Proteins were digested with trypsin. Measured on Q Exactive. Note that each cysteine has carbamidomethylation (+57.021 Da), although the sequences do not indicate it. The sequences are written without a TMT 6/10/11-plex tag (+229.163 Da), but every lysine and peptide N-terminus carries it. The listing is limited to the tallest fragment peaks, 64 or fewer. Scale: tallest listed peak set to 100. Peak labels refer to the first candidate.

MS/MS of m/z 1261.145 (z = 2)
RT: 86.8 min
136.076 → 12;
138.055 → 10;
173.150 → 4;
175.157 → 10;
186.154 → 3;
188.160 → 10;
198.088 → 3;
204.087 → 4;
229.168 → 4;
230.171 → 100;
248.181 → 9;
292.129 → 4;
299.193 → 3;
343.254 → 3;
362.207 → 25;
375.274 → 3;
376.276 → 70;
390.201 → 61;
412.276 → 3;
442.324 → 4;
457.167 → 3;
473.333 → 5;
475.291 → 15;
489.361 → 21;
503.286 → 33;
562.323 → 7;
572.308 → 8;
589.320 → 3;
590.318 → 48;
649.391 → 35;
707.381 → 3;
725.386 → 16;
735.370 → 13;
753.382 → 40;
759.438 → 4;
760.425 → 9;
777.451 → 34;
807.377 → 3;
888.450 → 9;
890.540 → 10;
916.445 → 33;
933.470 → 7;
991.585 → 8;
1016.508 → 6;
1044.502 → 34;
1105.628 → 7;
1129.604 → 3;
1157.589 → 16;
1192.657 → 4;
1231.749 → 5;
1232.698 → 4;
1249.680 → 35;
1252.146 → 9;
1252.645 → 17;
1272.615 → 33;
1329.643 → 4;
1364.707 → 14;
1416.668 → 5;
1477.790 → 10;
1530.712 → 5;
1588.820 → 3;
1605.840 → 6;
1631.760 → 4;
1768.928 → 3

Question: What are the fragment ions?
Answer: 136.076 [imm Y], 230.171 [tag ion], 292.129 [int YQ], 362.207 [a1], 376.276 [y1], 390.201 [b1], 475.291 [a2], 489.361 [y2], 503.286 [b2], 562.323 [a3], 572.308 [b3-H2O], 590.318 [b3], 649.391 [y3], 725.386 [a4], 735.370 [b4-H2O], 753.382 [b4], 759.438 [y4-H2O], 760.425 [y4-NH3], 777.451 [y4], 888.450 [a5], 890.540 [y5], 916.445 [b5], 991.585 [y6], 1016.508 [a6], 1044.502 [b6], 1105.628 [y7], 1157.589 [b7], 1192.657 [y8], 1249.680 [y9], 1252.146 [precursor-H2O 2+], 1252.645 [precursor-NH3 2+], 1272.615 [b8], 1329.643 [b9], 1364.707 [y10], 1416.668 [b10], 1477.790 [y11], 1530.712 [b11], 1588.820 [y12-NH3], 1605.840 [y12], 1631.760 [b12], 1768.928 [y13]

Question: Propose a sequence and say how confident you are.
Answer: {"CLSYYQLDGSNTIQCIK": "99%"}

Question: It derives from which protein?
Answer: Complement factor H (CFH, Q28085), residues 1026 to 1042; it is shared, with other genes numbering 1.

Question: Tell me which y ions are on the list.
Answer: y1, y2, y3, y4, y5, y6, y7, y8, y9, y10, y11, y12 and y13.

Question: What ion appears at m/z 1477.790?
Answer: At m/z 1477.790: y11, corresponding to the last 11 residues (LDGSNTIQCIK), charge 1+.

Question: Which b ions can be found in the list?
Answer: b1, b2, b3, b4, b5, b6, b7, b8, b9, b10, b11 and b12.